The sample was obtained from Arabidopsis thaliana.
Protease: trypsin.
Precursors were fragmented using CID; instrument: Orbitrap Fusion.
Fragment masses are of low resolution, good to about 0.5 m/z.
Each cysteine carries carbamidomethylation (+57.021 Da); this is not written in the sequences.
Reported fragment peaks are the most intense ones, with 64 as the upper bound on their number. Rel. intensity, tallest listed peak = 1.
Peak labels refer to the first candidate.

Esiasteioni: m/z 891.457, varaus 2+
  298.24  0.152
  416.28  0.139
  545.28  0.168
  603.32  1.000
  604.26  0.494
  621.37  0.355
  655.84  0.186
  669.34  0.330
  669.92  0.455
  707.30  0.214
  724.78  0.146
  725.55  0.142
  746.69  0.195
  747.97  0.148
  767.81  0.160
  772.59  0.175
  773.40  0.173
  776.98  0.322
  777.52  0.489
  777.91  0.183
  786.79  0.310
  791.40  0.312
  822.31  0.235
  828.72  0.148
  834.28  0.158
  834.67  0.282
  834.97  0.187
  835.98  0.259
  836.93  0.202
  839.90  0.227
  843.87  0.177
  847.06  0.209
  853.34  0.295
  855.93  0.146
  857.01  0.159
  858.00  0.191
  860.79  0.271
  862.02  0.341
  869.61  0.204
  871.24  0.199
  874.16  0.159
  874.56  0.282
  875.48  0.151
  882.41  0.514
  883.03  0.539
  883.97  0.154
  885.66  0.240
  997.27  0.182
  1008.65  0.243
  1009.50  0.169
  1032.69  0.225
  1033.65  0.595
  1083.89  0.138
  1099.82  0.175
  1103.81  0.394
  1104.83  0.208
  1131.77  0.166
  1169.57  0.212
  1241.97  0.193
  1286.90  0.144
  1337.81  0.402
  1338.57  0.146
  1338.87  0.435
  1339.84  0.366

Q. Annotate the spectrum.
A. [(416.28, "y4"), (545.28, "y5 +E"), (772.59, "y7 +QV"), (885.66, "y8 +L"), (1032.69, "y9 +F"), (1103.81, "y10 +A"), (1337.81, "y12 +PH"), (669.34, "y12 2+"), (791.40, "y14 2+ +NE"), (298.24, "b3-H2O"), (882.41, "precursor-H2O 2+"), (1104.83, "y10 isotope")]

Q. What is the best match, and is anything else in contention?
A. SNNEPHAFLQVEALGR, probability 0.98

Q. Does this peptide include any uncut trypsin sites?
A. No missed sites.

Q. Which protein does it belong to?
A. Protein PAT1 homolog (PAT1, Q0WPK4), residues 451 to 466; the same sequence is also encoded elsewhere (other genes: 2).